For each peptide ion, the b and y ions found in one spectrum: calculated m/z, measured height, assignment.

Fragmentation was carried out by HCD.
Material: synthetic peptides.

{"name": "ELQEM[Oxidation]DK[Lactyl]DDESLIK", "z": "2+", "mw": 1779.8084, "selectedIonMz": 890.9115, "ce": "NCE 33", "mz": [147.11, 243.13, 260.20, 371.19, 373.28, 460.31, 500.24, 589.36, 704.38, 819.41, 1019.53, 1134.55, 1281.59, 1410.63], "intensity": [100, 18, 63, 30, 27, 53, 10, 53, 37, 87, 43, 88, 38, 41], "assignment": ["y1", "b2", "y2", "b3", "y3", "y4", "b4", "y5", "y6", "y7", "y8", "y9", "y10", "y11"]}

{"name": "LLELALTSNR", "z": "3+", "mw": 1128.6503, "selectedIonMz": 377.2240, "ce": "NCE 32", "mz": [175.12, 227.18, 289.16, 356.22, 376.19, 469.30, 477.24, 540.34, 590.33, 661.36, 774.45], "intensity": [25, 33, 7, 48, 26, 7, 100, 4, 17, 13, 4], "assignment": ["y1", "b2", "y2", "b3", "y3", "b4", "y4", "b5", "y5", "y6", "y7"]}

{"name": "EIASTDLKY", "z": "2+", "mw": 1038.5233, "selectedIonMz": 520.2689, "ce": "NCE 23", "mz": [182.08, 243.13, 310.18, 314.17, 320.17, 363.69, 399.21, 401.20, 423.26, 455.75, 502.25, 538.29, 617.28, 639.33, 726.37, 730.36, 797.40, 858.46, 910.49], "intensity": [47, 37, 29, 7, 2, 8, 26, 2, 18, 3, 22, 26, 3, 46, 64, 3, 100, 3, 1], "assignment": ["y1", "b2", "y2", "b3", "y5^2", "y6^2", "y7^2", "b4", "y3", "y8^2", "b5", "y4", "b6", "y5", "y6", "b7", "y7", "b8", "y8"]}

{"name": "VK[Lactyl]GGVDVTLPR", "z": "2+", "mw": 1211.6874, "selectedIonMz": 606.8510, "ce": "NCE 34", "mz": [175.12, 272.17, 300.19, 357.21, 385.26, 414.23, 486.30, 513.30, 585.37, 700.40, 799.47, 828.45, 856.49, 913.51, 1113.63], "intensity": [11, 10, 13, 2, 3, 6, 6, 1, 15, 15, 4, 1, 13, 100, 7], "assignment": ["y1", "y2", "b2", "b3", "y3", "b4", "y4", "b5", "y5", "y6", "y7", "b8", "y8", "y9", "y10"]}

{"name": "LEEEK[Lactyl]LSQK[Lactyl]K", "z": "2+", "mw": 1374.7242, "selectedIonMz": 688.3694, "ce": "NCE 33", "mz": [147.11, 243.13, 347.23, 372.18, 438.26, 475.29, 501.22, 562.32, 675.40, 701.34, 875.52, 1004.56, 1133.60, 1262.65], "intensity": [27, 67, 56, 21, 4, 14, 8, 100, 71, 5, 47, 37, 68, 20], "assignment": ["y1", "b2", "y2", "b3", "y6^2", "y3", "b4", "y4", "y5", "b5", "y6", "y7", "y8", "y9"]}

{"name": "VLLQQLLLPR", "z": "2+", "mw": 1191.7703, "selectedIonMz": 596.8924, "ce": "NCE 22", "mz": [175.12, 213.16, 272.17, 326.24, 385.26, 434.27, 454.30, 490.82, 498.34, 547.36, 582.36, 611.42, 695.45, 739.48, 808.53, 867.54, 921.61, 980.63, 1093.71], "intensity": [3, 50, 100, 18, 91, 12, 13, 63, 33, 10, 12, 25, 18, 36, 38, 36, 27, 34, 2], "assignment": ["y1", "b2", "y2", "b3", "y3", "y7^2", "b4", "y8^2", "y4", "y9^2", "b5", "y5", "b6", "y6", "b7", "y7", "b8", "y8", "y9"]}